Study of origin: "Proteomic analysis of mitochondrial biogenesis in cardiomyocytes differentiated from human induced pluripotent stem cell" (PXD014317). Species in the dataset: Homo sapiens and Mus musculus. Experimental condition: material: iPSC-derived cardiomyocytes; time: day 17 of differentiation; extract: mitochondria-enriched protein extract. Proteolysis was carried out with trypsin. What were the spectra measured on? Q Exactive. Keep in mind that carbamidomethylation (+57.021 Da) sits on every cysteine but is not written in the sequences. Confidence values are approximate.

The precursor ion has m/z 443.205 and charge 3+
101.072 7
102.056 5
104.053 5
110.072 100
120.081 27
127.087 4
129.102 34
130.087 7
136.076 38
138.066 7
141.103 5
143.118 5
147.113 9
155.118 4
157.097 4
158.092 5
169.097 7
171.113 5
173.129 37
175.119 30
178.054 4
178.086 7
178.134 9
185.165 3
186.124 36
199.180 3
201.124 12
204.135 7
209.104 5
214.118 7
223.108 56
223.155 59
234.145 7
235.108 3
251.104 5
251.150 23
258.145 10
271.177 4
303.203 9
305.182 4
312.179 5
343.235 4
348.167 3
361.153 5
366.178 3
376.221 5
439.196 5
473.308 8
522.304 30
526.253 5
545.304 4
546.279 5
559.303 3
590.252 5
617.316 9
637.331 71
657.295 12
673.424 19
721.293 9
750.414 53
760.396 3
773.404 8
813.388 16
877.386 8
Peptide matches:
1. SYTVGVMM(+15.99)MHR 65%
2. SYTVGVMMM(+15.99)HR 35%
The site of the modification is ambiguous.
Source protein: Serpin H1 (SERPINH1, P50454)
Position in protein: 229-239
Species: Homo sapiens
Observed mass: 1326.593 Da
Labelled peaks under the best match: 104.053 [imm. M], 110.072 [imm. H], 136.076 [imm. Y], 158.092 [y1-NH3], 175.119 [y1], 223.108 [a2], 251.104 [b2], 258.145 [int(TVG)], 312.179 [y2], 361.153 [y5++], 439.196 [y7++], 526.253 [y4-CH4SO], 590.252 [y4], 657.295 [y5-CH4SO], 721.293 [y5], 813.388 [y7-CH4SO], 877.386 [y7]